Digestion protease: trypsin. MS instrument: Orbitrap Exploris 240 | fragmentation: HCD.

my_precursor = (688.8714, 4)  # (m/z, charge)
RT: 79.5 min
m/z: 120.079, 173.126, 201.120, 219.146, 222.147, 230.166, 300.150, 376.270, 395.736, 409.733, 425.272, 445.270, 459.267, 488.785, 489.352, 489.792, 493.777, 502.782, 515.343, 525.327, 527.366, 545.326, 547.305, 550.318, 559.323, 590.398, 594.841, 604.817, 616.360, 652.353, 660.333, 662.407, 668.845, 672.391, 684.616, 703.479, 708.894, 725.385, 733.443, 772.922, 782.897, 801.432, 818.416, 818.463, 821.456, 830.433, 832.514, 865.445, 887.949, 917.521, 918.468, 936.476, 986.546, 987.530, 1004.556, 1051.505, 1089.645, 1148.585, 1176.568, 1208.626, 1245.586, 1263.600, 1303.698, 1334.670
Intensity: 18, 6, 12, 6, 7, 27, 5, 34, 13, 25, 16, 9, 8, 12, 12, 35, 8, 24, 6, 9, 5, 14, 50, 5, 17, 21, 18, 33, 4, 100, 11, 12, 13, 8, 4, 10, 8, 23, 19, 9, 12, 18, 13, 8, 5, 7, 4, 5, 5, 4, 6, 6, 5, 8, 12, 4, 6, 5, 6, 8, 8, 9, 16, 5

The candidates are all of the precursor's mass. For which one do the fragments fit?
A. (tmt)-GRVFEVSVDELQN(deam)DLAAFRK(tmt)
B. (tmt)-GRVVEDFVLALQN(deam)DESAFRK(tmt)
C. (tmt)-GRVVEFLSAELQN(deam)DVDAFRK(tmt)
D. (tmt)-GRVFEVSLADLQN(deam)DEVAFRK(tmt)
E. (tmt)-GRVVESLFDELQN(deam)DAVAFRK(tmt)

(tmt)-GRVFEVSLADLQN(deam)DEVAFRK(tmt), candidate D.

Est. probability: 0.99
Annotated peaks: 120.08 = imm. F; 173.13 = SL-CO internal; 201.12 = SL internal; 222.15 = b2++; 230.17 = whole tag; 300.15 = LAD internal; 376.27 = y1; 409.73 = b5++; 425.27 = y5++; 459.27 = b6++; 489.79 = y6++; 493.78 = b7-H2O++; 502.78 = b7++; 515.34 = y2-NH3; 525.33 = b3-NH3; 547.31 = y7++; 550.32 = b8-H2O++; 559.32 = b8++; 594.84 = b9++; 604.82 = y8++; 652.35 = b10++; 660.33 = y9-NH3++; 662.41 = y3-NH3; 668.85 = y9++; 672.39 = b4-NH3; 684.62 = precursor-NH3++++; 708.89 = b11++; 725.39 = y10++; 733.44 = y4-NH3; 772.92 = b12++; 782.90 = y11++; 801.43 = b5-NH3; 818.42 = y12++; 818.46 = b5; 830.43 = b13++; 832.51 = y5-NH3; 887.95 = b14++; 917.52 = b6; 918.47 = y14++; 986.55 = b7-H2O; 987.53 = b7-NH3; 1004.56 = b7; 1208.63 = y8; 1303.70 = b10